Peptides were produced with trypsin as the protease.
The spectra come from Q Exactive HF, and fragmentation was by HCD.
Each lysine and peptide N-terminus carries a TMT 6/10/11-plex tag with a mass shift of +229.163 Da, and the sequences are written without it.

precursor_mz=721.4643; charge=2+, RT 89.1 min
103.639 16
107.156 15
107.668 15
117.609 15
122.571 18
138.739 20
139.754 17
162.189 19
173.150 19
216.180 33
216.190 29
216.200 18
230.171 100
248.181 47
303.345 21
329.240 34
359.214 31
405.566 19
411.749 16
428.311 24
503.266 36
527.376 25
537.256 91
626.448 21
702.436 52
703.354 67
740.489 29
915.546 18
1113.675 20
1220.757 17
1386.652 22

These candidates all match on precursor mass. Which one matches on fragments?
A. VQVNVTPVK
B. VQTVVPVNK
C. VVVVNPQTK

C. Counting the matched b and y ions gives 2 for A, 2 for B and 8 for C.

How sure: secure, 98%
Fragment ions: {"230.17": "intact tag", "702.44": "y4", "329.24": "b1", "740.49": "b5", "527.38": "b3", "428.31": "b2", "626.45": "b4", "1113.68": "y8", "915.55": "y6"}